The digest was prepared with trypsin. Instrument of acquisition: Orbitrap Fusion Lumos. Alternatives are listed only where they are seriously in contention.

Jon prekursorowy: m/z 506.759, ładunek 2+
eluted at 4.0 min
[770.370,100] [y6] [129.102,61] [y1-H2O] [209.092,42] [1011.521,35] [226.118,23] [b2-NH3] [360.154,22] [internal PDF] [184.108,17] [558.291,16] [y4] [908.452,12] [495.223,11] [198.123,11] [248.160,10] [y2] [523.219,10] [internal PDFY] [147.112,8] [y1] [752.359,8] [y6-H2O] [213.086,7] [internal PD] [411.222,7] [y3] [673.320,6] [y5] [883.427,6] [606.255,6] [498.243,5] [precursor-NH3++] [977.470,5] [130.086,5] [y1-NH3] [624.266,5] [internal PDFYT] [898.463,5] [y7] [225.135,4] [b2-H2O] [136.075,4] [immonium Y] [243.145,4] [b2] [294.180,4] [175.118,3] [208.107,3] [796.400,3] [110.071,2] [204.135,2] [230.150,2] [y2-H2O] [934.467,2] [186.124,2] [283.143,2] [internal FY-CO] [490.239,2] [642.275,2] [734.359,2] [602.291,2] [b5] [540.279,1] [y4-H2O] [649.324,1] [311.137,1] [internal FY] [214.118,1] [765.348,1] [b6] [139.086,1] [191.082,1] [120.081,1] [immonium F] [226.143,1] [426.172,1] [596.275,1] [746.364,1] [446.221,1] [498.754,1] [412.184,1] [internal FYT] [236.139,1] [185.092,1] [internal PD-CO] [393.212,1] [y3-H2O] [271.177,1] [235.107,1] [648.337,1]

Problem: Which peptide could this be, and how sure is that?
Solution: NKPDFYTK
Match confidence: 99%
Alternatives: none

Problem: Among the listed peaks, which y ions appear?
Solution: y1, y2, y3, y4, y5, y6 and y7.